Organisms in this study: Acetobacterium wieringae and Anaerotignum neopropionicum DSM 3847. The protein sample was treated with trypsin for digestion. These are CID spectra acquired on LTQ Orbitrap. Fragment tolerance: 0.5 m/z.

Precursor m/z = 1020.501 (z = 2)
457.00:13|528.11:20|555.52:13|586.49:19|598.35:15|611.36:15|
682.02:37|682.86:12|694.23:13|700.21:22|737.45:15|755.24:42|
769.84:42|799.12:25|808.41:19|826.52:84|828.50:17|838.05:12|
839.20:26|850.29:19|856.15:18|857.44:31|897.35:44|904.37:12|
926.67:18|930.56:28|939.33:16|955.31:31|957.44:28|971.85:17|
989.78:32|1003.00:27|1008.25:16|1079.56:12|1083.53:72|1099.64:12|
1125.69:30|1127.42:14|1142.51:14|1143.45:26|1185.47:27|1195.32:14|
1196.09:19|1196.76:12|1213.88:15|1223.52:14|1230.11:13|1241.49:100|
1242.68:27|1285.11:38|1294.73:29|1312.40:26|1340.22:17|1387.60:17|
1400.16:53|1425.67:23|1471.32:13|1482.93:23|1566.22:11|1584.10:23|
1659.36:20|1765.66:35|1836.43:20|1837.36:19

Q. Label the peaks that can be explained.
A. 755.24 y7+ | 826.52 y8+ +A | 897.35 y9+ +A | 1083.53 y10+ +W | 1241.49 y12+ +GT | 1312.40 y13+ +A | 1425.67 y14+ +L | 799.12 b8+ | 856.15 b9+ +G | 957.44 b10+ +T | 1143.45 b11+ +W | 1765.66 b17+ | 1223.52 y12-H2O+ | 939.33 b10-H2O+ | 700.21 a7+ | 1242.68 y12+ isotope

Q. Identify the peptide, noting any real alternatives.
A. AVSVEELAGTWAADTTYAGK
Estimated probability: 0.99

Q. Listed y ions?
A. y7, y8, y9, y10, y12, y13 and y14.

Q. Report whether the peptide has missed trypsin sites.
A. Missed sites: 0.

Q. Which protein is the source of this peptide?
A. MurNAc-LAA domain-containing protein (FXB42_04285, A0A5D0WT33, Acetobacterium wieringae), residues 914 to 933.